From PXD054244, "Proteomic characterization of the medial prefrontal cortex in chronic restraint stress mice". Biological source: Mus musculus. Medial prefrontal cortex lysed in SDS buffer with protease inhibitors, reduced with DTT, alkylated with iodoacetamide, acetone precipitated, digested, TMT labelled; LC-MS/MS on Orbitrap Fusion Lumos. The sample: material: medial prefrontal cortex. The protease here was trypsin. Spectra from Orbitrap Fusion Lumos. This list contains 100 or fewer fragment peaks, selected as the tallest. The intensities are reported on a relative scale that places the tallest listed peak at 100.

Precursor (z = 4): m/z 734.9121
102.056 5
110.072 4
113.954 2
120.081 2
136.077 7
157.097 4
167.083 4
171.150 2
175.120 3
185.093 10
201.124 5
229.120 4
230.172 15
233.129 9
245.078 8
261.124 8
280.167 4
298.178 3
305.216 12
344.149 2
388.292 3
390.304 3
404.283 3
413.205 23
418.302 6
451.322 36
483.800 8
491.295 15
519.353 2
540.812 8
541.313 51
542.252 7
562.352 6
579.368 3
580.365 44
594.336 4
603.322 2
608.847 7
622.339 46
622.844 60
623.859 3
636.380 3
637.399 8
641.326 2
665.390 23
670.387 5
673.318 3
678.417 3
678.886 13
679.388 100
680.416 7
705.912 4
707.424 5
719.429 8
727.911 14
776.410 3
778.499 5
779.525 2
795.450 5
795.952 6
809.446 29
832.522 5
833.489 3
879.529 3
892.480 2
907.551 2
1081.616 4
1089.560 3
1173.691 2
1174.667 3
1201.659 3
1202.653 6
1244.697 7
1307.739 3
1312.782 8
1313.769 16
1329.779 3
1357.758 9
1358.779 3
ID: (+304.21)-NK(+304.21)DDYIPYPSIDEVVEK(+304.21)
Assignment confidence: 99%
Modifications: a TMTpro tag on the N-terminus, a TMTpro tag on K2 and a TMTpro tag on K17
Elemental formula: C115[13C]21H213N23[15N]6O41
Precursor error: +6.5 ppm
Bond coverage: 10 of 16
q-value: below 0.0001
Source protein: Rap1 GTPase-activating protein 2 (Rap1gap2, Q5SVL6)
Order not fixed by the main ion series: N1-D3, P9-D12
Identified fragments: 102.06 is immonium E | 136.08 is immonium Y | 157.10 is internal-PS-CO | 167.08 is internal-PS-H2O | 185.09 is internal-PS | 201.12 is internal-SI | 229.12 is internal-ID | 233.13 is internal-PY-CO | 245.08 is internal-DE | 261.12 is internal-PY | 280.17 is internal-PSI-H2O | 298.18 is internal-PSI | 305.22 is intact tag | 344.15 is internal-DEV | 413.21 is internal-PSID | 451.32 is y1+ | 483.80 is b3++ | 541.31 is b4++ | 542.25 is internal-PSIDE | 562.35 is y2-H2O+ | 580.37 is y2+ | 622.84 is b5++ | 670.39 is b6-H2O++ | 673.32 is internal-PYPSID | 679.39 is b6++ | 727.91 is b7++ | 778.50 is y4+ | 809.45 is b8++ | 892.48 is b10-H2O++ | 907.55 is y5+ | 1081.62 is b4+ | 1244.70 is b5+ | 1329.78 is a6+ | 1357.76 is b6+